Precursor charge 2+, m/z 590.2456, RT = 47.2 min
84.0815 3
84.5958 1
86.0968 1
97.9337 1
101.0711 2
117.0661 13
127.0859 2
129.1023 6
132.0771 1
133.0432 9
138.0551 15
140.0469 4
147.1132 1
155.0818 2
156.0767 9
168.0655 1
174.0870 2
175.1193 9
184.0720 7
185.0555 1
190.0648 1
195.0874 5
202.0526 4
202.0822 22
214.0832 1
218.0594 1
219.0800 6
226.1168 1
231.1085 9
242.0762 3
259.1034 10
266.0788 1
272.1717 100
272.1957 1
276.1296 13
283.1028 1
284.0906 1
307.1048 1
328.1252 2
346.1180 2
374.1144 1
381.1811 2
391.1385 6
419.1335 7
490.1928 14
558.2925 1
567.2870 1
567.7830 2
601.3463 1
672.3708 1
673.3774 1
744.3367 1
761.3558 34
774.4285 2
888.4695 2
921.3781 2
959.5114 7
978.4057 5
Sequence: (cam)-SGGC(cam)PYNDPR
How sure: favoured, 65%
Peaks accounted for:
117.0661  a1+
133.0432  imm C(cam)
174.0870  a2+
175.1193  y1+
184.0720  b2-H2O+
190.0648  int. GC(cam)-CO
202.0822  b2+
218.0594  int. GC(cam)
231.1085  a3+
259.1034  b3+
272.1717  y2+
381.1811  y6++
391.1385  a4+
419.1335  b4+
490.1928  int. PYND
744.3367  y6-NH3+
761.3558  y6+
921.3781  y7+
978.4057  y8+

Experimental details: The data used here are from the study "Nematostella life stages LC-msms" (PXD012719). In terms of species, the sample is from Nematostella vectensis. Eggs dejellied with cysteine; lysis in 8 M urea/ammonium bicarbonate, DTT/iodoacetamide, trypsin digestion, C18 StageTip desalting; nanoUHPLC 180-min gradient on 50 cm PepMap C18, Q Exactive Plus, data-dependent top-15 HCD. Protease used: trypsin. The data were collected using HCD fragmentation.